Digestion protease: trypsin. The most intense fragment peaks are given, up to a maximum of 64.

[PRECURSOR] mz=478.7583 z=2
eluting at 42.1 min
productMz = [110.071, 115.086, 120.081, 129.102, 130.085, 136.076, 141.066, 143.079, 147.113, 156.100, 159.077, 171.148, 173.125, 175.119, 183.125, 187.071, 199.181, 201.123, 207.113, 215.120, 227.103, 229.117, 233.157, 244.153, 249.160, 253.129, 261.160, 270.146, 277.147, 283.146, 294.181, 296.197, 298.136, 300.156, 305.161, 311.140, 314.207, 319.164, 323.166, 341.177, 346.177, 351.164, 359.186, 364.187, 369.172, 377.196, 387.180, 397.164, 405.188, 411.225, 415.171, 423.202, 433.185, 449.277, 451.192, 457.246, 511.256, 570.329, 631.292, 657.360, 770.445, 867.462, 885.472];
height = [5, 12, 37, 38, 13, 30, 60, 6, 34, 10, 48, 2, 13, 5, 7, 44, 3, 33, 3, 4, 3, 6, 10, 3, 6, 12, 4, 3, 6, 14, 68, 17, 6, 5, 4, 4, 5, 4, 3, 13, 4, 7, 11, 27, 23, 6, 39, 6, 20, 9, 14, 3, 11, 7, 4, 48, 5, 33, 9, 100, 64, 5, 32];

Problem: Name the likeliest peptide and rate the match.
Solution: ADLSLYFK
Probability: 99%
Lower-ranked matches: none

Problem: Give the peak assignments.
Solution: F immonium (120.081), y1-H2O+ (129.102), y1-NH3+ (130.085), Y immonium (136.076), y1+ (147.113), a2+ (159.077), b2+ (187.071), internal LS (201.123), internal DL (229.117), internal YF-CO (283.146), y2+ (294.181), internal LSL-H2O (296.197), b3+ (300.156), internal YF (311.140), internal LSL (314.207), internal SLY-H2O (346.177), internal SLY (364.187), y3+ (457.246), internal SLYF (511.256), y4+ (570.329), y5+ (657.360), y6+ (770.445), y7-H2O+ (867.462), y7+ (885.472)

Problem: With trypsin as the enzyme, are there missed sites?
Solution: There are none.

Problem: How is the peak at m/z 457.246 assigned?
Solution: m/z 457.246, ion y3+, the last 3 residues (YFK), charge 1+.